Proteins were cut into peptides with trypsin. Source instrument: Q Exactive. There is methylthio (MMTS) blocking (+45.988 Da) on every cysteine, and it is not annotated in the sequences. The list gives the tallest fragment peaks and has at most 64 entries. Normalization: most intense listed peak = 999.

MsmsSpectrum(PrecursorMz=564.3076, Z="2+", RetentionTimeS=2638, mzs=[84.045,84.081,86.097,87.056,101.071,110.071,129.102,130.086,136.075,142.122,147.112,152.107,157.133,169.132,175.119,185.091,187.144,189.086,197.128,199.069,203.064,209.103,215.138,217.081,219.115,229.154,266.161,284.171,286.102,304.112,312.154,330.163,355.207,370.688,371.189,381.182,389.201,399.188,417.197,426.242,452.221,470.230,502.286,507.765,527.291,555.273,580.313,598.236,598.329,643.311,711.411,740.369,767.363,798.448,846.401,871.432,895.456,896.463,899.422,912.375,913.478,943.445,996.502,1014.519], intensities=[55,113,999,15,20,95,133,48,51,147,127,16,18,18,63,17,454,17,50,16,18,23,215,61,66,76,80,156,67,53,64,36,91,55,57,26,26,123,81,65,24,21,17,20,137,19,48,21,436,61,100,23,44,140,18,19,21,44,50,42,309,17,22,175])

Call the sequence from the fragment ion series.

The precursor ion (m/z 564.3076, charge 2+) has a neutral mass of 1126.601 Da.

y ions in order from the C-terminus, measured from water plus a proton (19.018):
y1 147.112: +128.094 = K
y2 284.171: +137.059 = H
y3 355.207: +71.036 = A
y4 426.242: +71.035 = A
y5 527.291: +101.049 = T
y6 598.329: +71.038 = A
y7 711.411: +113.082 = L/I
y8 798.448: +87.037 = S
y9 913.478: +115.030 = D
y10 1014.519: +101.041 = T
Remainder from the last y ion to MH+: 113.09 = L/I

b series, read from the N-terminus, beginning at a proton (1.007):
b2 215.138: +214.131 = possibly L/I + T
b3 330.163: +115.025 = D
b4 417.197: +87.034 = S

Calculated mass 1126.598 Da; matched peptide ITDSIATAAHK. The steps do not tell L from I, so the letters chosen there are not shown by the ladders.

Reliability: 99%
Peaks accounted for:
84.081: immonium K-NH3
86.097: immonium L/I
110.071: immonium H
129.102: y1-H2O
130.086: y1-NH3
147.112: y1
187.144: a2
189.086: int TD-CO
197.128: b2-H2O
199.069: int TD-H2O
203.064: int DS
209.103: int AH
215.138: b2
217.081: int TD
266.161: y2-H2O
284.171: y2
286.102: int TDS-H2O
304.112: int TDS
312.154: b3-H2O
330.163: b3
355.207: y3
389.201: a4
399.188: b4-H2O
417.197: b4
426.242: y4
507.765: y10 2+
527.291: y5
580.313: y6-H2O
598.329: y6
711.411: y7
798.448: y8
895.456: y9-H2O
913.478: y9
996.502: y10-H2O
1014.519: y10